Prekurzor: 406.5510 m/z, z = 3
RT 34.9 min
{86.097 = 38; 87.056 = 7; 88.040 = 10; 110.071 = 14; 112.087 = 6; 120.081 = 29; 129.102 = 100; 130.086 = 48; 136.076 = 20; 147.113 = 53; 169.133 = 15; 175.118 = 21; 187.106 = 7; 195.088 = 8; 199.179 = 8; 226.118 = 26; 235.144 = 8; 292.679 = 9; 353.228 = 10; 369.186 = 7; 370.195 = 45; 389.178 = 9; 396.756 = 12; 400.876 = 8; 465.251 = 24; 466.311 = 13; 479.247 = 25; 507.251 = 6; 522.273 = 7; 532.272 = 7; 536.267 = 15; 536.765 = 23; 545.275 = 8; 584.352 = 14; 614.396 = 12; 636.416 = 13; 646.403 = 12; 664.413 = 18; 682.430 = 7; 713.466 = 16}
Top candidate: RPDRVDAFNK
Confidence: 90%
Molecular formula: C52H84N18O16 | Calculated mass: 1216.6313 Da | Precursor mass error: -0.1 ppm | Backbone bonds with an ion: 4 of 9 | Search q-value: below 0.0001 | Species: Saccharomyces cerevisiae | Order taken from the database: R1-D3, R4-D6, A7-F8
What each peak is: 87.06 is imm(N), 88.04 is imm(D), 112.09 is imm(R-NH3), 120.08 is imm(F), 129.10 is y1-H2O, 130.09 is y1-NH3, 147.11 is y1, 369.19 is b3, 370.20 is b6(2+), 400.88 is prec-NH3(3+), 479.25 is b8(2+), 536.27 is b9(2+)

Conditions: Organism: Saccharomyces cerevisiae. Sample conditions: material: whole cell lysate, affinity pulldown eluate; medium: YPD; time: mid-exponential phase. Digestion enzyme: trypsin. Mass spectrometer used: Q Exactive.